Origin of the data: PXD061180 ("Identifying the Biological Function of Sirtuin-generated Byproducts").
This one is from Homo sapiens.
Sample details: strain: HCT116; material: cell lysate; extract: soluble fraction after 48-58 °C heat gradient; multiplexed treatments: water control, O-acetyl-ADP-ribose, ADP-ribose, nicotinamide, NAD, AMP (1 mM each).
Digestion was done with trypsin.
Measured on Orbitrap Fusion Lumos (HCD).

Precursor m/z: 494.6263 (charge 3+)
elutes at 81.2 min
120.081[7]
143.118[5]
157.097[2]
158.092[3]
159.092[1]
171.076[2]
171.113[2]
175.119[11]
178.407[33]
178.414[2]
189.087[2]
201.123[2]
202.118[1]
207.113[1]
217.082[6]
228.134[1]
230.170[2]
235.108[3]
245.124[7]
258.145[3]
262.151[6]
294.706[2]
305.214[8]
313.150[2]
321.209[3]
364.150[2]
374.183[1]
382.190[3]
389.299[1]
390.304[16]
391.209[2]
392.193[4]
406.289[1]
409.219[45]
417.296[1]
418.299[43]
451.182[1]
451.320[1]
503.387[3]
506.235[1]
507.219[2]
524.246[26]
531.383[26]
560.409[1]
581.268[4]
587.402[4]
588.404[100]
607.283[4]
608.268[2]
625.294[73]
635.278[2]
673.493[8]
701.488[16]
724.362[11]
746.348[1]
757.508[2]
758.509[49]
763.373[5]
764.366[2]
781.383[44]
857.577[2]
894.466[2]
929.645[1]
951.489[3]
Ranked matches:
* (tmtpro)-LLGLGVTDFSR	very high
Mods: a TMTpro tag on the N-terminus
Chemical formula: C61[13C]7H113N15[15N]2O19
Mass error: -0.2 ppm
Share of listed intensity explained: 89%
Backbone bonds with an ion: 10 of 10
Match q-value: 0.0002
Residues whose order the peaks leave open: none
Fragment matches: 120.08: imm F; 143.12: LG-CO internal; 157.10: GV internal; 158.09: y1-NH3; 171.11: LG internal; 175.12: y1; 189.09: TD-CO internal; 201.12: VT internal; 207.11: FS-CO internal; 217.08: TD internal; 228.13: GLG internal; 235.11: FS internal; 245.12: y2-NH3; 258.15: GVT internal; 262.15: y2; 305.21: intact tag; 313.15: y5²⁺; 364.15: TDF internal; 382.19: y7-H2O²⁺; 390.30: a1; 391.21: y3-H2O; 392.19: y3-NH3; 409.22: y3; 418.30: b1; 451.18: TDFS internal; 503.39: a2; 506.24: y4-H2O; 507.22: y4-NH3; 524.25: y4; 531.38: b2; 560.41: a3; 588.40: b3; 607.28: y5-H2O; 608.27: y5-NH3; 625.29: y5; 673.49: a4; 701.49: b4; 724.36: y6; 758.51: b5; 763.37: y7-H2O; 781.38: y7; 857.58: b6; 894.47: y8; 951.49: y9